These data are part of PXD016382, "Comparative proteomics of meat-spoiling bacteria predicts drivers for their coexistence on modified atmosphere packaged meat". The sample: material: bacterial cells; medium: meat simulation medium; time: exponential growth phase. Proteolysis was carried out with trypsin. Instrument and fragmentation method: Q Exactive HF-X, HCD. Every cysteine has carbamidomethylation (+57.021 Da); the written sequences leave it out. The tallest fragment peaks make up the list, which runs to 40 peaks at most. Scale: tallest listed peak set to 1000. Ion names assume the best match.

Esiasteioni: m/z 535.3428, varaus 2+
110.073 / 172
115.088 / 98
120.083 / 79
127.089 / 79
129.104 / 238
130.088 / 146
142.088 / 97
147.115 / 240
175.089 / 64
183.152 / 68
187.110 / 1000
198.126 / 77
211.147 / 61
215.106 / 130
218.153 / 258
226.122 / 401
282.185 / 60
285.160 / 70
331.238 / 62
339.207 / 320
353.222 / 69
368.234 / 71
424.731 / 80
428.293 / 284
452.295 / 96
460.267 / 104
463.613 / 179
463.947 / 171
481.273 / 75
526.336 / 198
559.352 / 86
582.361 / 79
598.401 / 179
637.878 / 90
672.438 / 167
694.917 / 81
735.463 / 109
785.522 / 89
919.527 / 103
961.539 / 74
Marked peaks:
mz,ion
147.115,y1 +K
218.153,y2 +A
331.238,y3 +I
559.352,y5 +S(+27.99)I
672.438,y6 +L
785.522,y7 +I
285.160,b3 +QGV
129.104,y1-H2O
130.088,y1-NH3
526.336,parent-H2O++
Proposed sequence: QGVILS(+27.99)IIAK
Certainty: 0.85
Competing matches: other - 0.15
Modified residues: formylation on S6; Molecular formula: C49H88N12O14; Precursor error: +15.6 ppm; Matched intensity: 25%; Observed mass: 1068.671 Da